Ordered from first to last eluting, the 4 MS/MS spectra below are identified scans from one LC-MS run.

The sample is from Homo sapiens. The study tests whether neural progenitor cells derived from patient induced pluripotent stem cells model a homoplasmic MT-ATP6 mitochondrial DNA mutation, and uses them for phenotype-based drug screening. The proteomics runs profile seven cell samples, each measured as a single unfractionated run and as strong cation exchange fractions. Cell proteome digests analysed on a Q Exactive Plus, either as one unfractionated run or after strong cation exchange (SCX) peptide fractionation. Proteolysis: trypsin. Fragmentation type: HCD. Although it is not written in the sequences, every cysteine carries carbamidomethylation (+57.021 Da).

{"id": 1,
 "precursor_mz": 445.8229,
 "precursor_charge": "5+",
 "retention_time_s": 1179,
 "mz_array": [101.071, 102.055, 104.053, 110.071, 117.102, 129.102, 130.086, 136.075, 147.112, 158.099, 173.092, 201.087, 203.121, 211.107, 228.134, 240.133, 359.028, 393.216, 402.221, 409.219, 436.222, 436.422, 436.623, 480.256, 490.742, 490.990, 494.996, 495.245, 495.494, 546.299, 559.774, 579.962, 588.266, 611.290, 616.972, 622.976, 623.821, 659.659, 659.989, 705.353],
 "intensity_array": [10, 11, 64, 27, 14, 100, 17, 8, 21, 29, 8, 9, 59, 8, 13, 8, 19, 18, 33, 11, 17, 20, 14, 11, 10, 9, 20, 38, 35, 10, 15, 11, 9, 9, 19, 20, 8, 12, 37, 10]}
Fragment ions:
101.07: imm(Q)
102.06: imm(E)
104.05: imm(M)
129.10: y_1-H2O+
130.09: y_1-NH3+
136.08: imm(Y)
147.11: y_1+
203.12: a_2+
393.22: y_6-H2O++
402.22: y_6++
546.30: y_4+
559.77: y_9++
579.96: y_14+++
622.98: y_15+++
623.82: y_10++
705.35: y_11++
Best candidate: MVQEAEKYKAEDEKQRDK
How sure: 90%
Molecular formula: C93H153N27O34S | Precursor error: -0.6 ppm | Matched intensity: 50% | Bonds covered: 8 of 17 | Protein match: Heat shock cognate 71 kDa protein (HSPA8, P11142) | Organism: Homo sapiens

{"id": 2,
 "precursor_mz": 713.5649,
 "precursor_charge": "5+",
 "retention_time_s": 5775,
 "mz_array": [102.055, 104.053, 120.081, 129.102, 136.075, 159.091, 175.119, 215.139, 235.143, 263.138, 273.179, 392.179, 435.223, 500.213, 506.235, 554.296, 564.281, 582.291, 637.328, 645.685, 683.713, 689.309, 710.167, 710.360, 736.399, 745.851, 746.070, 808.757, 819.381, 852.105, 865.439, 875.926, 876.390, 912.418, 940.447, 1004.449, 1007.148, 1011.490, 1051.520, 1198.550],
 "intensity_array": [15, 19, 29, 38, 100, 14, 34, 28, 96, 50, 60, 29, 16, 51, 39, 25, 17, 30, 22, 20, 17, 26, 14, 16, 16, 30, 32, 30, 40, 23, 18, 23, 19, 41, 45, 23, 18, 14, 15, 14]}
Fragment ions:
102.06: a_1+
104.05: imm(M)
136.08: imm(Y)
175.12: y_1+
273.18: y_4++
506.24: b_4+
645.69: y_16+++
746.07: y_19+++
808.76: y_21+++
912.42: b_8+
1007.15: b_27+++
1011.49: b_9+
Best candidate: [Acetyl]-SYGRPPPDVEGMTSLKVDNLTYRTSPDTLRR
How sure: 90%
Molecular formula: C153H247N45O51S | Precursor error: +1.2 ppm | Matched intensity: 35% | Bonds covered: 8 of 30 | Protein match: Serine/arginine-rich splicing factor 2 (SRSF2, Q01130) | Organism: Homo sapiens

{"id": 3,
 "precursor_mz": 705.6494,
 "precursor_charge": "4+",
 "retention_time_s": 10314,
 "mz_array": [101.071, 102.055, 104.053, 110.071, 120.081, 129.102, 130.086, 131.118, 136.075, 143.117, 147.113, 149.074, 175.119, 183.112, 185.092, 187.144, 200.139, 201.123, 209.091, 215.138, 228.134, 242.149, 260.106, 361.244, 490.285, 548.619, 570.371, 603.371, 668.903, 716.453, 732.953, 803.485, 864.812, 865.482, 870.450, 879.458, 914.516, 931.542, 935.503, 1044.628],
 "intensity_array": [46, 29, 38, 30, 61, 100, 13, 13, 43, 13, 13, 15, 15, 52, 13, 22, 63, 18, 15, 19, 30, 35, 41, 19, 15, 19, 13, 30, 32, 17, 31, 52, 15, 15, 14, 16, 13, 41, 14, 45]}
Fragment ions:
101.07: a_1+
102.06: imm(E)
110.07: imm(H)
129.10: y_1-H2O+
130.09: y_1-NH3+
147.11: y_1+
183.11: int. SI-H2O
187.14: int. TL-CO
200.14: a_2+
201.12: int. SI
215.14: int. TL
228.13: b_2+
242.15: int. IQ
361.24: y_3+
490.29: y_4+
603.37: y_5+
716.45: y_6+
803.49: y_7+
879.46: b_16-NH3++
914.52: y_8-NH3+
931.54: y_8+
1044.63: y_9+
Best candidate: QVIQGLEALKNEHNSILQSLLETLK picked at isotope +1
How sure: 85%
Alternatives: none of these (prob. 15%)
Molecular formula: C124H212N34O40 | Matched intensity: 63% | Bonds covered: 9 of 24 | Protein match: Kinesin light chain 1 (KLC1, Q07866) | Organism: Homo sapiens

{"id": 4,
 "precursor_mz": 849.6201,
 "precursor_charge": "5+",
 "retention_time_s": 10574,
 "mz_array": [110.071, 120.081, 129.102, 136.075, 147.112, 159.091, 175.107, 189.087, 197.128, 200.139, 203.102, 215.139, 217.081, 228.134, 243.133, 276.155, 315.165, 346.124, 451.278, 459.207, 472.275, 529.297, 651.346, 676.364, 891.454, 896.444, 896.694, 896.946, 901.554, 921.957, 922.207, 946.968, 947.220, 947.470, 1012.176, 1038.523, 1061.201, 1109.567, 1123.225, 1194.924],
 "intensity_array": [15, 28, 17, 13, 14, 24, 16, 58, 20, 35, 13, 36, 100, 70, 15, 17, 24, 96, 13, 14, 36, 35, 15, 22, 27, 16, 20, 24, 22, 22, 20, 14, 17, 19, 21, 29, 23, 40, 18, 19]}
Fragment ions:
110.07: imm(H)
120.08: imm(F)
136.08: imm(Y)
159.09: imm(W)
175.11: int. TT-CO
189.09: a_2+
197.13: int. IT-H2O
200.14: int. NL-CO
203.10: int. TT
215.14: int. IT
217.08: b_2+
228.13: int. NL
243.13: int. EI
315.17: int. NLS
346.12: b_3+
459.21: b_4+
651.35: y_5+
896.44: y_22+++
1012.18: y_25+++
1061.20: y_26+++
1123.23: y_27+++
1194.92: y_30+++
Best candidate: SEEITTGSAWFSFLESHNKLDKDNLSYIEHIFEISR picked at isotope +1
How sure: 85%
Alternatives: none of these (prob. 15%)
Molecular formula: C191H284N48O62 | Matched intensity: 63% | Bonds covered: 9 of 35 | Protein match: Astrocytic phosphoprotein PEA-15 (PEA15, Q15121) | Organism: Homo sapiens